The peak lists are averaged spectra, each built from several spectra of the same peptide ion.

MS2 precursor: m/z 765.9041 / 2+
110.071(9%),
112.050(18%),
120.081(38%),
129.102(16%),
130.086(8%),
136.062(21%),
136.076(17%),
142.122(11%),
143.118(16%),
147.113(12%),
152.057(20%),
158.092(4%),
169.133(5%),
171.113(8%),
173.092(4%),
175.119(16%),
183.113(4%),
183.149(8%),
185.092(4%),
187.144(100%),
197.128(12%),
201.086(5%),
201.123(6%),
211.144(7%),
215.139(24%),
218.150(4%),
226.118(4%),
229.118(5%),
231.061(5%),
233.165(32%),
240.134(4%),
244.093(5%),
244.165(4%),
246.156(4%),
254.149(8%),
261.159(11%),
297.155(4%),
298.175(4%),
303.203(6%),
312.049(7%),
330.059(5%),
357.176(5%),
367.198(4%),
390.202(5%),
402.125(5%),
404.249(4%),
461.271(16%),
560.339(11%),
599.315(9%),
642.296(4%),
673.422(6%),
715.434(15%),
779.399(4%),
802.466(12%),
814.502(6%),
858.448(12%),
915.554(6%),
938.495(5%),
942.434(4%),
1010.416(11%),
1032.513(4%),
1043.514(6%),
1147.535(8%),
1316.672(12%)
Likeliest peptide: TIDDGNIEIVGTGVK [99%]
Modifications: none; Molecular formula: C65H111N17O25; Explained intensity: 37%; Order taken from the database: T1-I2, D3-N6, G13-V14
Ion assignments:
m/z 147.11: y1
m/z 303.20: y3
m/z 404.25: y4
m/z 461.27: y5
m/z 560.34: y6
m/z 673.42: y7
m/z 802.47: y8
m/z 915.55: y9
m/z 1316.67: y13
m/z 215.14: b2
m/z 129.10: y1-H2O
m/z 130.09: y1-NH3
m/z 197.13: b2-H2O
m/z 187.14: a2
m/z 357.18: int. NIE
m/z 402.13: int. DDGN

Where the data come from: Sampled organism(s): Escherichia coli. How were the ions fragmented? By HCD.